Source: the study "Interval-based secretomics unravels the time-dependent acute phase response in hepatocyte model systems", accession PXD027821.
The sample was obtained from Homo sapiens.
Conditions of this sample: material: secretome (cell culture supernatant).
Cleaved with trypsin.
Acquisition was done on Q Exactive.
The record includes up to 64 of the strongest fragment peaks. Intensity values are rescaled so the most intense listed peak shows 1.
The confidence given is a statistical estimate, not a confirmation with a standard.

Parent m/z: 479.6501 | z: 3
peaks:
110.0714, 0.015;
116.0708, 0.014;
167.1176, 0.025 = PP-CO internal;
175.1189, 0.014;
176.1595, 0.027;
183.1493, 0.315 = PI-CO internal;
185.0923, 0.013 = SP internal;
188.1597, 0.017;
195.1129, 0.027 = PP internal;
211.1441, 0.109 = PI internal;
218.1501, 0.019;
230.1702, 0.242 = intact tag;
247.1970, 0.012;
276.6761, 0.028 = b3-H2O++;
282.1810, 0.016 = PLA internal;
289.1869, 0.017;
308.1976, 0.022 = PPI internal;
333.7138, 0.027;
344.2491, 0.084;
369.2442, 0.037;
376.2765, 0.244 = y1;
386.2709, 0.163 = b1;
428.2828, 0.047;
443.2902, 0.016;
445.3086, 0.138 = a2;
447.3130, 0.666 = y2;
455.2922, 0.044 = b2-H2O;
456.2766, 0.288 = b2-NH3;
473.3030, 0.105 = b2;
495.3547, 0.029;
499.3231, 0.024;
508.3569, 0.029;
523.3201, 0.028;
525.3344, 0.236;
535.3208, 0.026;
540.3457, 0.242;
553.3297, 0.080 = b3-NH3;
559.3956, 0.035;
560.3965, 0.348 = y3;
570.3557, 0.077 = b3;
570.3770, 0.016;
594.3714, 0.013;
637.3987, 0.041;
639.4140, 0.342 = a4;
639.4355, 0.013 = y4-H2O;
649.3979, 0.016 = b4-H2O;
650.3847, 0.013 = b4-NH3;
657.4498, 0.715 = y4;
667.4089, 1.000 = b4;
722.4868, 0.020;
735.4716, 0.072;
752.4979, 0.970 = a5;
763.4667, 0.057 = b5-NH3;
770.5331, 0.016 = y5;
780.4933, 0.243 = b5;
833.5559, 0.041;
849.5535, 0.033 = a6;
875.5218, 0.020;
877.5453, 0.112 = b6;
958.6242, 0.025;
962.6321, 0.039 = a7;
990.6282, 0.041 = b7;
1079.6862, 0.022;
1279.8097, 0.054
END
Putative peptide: (+229.16)-RSPPIPLAK(+229.16), probability 99%
PTMs: a TMT 6/10/11-plex tag on the N-terminus and a TMT 6/10/11-plex tag on K9
Monoisotopic mass: 1435.9281 Da
Share of listed intensity explained: 83%
Cleavages seen: 8 of 8
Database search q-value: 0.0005
Protein: Protein disulfide-isomerase A4 (PDIA4, P13667)
Residues: 226-234
Protein's organism: Homo sapiens
Precursor neutral mass: 1435.928 Da